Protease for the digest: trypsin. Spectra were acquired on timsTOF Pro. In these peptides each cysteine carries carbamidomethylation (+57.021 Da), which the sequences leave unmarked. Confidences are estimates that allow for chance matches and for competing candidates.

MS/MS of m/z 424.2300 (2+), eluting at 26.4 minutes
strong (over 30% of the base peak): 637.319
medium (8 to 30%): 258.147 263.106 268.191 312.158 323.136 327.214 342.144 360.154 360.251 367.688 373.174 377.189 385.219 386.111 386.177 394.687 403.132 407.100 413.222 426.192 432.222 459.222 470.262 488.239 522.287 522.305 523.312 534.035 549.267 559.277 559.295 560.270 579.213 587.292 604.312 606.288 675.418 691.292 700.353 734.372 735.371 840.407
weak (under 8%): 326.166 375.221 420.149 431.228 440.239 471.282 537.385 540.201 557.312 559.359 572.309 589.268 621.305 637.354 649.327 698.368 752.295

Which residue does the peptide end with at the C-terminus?
The residue is lysine (K).

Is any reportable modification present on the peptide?
No, there is none to report.

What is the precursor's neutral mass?
(m/z − 1.00728) × 2 = 846.445 Da.

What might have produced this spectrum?
IPDFVEK
Estimated confidence: 98%

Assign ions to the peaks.
375.221  y3
522.287  y4
637.319  y5
734.372  y6
367.688  y6²⁺
326.166  b3
572.309  b5
258.147  y2-H2O
360.154  internal PDF
459.222  internal PDFV

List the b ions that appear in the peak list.
b3 and b5.

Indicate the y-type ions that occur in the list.
y3, y4, y5 and y6.

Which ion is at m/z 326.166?
The peak at m/z 326.166 is b3: the first 3 residues (IPD), charge 1+.

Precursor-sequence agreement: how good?
Calculated m/z 424.2316 implies an error of -3.9 ppm.